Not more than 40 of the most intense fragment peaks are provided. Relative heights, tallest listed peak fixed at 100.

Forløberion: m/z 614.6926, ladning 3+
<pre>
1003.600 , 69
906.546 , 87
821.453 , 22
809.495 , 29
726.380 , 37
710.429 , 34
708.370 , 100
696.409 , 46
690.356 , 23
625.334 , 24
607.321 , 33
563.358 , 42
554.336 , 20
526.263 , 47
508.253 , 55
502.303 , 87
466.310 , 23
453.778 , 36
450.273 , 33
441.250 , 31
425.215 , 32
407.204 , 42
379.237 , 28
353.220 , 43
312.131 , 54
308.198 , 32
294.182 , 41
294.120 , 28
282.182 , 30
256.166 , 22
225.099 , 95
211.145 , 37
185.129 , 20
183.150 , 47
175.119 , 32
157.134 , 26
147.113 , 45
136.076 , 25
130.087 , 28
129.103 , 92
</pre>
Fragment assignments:
147.113,y1
294.182,y2
441.250,y3
554.336,y4
696.409,y6
809.495,y7
906.546,y8
453.778,y8²⁺
1003.600,y9
502.303,y9²⁺
225.099,b2
312.131,b3
425.215,b4
526.263,b5
625.334,b6
726.380,b7
129.103,y1-H2O
130.087,y1-NH3
294.120,b3-H2O
407.204,b4-H2O
508.253,b5-H2O
607.321,b6-H2O
708.370,b7-H2O
821.453,b8-H2O
157.134,internal LA-CO
183.150,internal LP-CO
185.129,internal LA
211.145,internal LP
256.166,internal LAA
282.182,internal PLA
308.198,internal LPP
353.220,internal PLAA
379.237,internal PPLA
450.273,internal PPLAA
563.358,internal PPLAAL
Putative peptide: SHSITVTLPPLAALFFK (prob. 99%)
Modified residues: none | Formula: C89H140N20O22 | Theoretical neutral mass: 1841.0451 Da | Precursor mass error: +5.9 ppm | Share of listed intensity explained: 92% | Bond coverage: 14 of 16 | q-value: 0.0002 | Protein match: 1,4-alpha-glucan branching enzyme GlgB (glgB, A0A0K2GH17)

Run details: Source species: Nitrospira moscoviensis. Experimental condition: strain: M-1; genome: NZ_CP011801.1; material: cells; medium: NOB mineral salts medium with nitrite; setting: membrane bioreactor, steady state; extract: membrane protein fraction (DDM solubilised). Cleaved with trypsin. The peptides were measured on Q Exactive.